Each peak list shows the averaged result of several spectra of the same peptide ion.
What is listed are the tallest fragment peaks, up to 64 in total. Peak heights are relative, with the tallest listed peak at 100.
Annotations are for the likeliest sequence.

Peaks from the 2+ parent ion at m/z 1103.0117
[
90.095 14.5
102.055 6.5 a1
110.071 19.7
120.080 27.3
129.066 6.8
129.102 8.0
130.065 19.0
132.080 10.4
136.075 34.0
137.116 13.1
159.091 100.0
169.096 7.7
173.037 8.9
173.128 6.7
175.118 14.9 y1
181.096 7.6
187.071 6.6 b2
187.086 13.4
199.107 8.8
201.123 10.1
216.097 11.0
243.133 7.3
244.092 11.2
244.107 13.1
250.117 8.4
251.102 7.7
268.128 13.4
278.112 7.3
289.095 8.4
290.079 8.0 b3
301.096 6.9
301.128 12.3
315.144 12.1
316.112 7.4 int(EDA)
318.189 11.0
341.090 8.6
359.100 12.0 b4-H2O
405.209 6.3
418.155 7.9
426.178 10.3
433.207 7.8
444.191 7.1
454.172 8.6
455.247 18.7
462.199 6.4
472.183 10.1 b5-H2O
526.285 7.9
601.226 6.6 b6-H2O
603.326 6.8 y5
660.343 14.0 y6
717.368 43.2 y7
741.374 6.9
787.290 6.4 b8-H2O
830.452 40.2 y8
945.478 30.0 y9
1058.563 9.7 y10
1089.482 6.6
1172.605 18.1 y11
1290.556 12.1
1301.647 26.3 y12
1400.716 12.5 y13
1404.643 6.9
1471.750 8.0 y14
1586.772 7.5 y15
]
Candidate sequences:
1. EGCSLEDAVENIDIGGPTMVR: 99%
PTMs: none
Molecular formula: C90H149N25O35S2
Theoretical neutral mass: 2204.0089 Da
Matched intensity: 34%
Bond coverage: 14 of 20
Species: Escherichia coli
Order not shown by the fragments: E1-G2, S4-E6, P17-V20

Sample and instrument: The sample is from Escherichia coli. Fragmentation: HCD.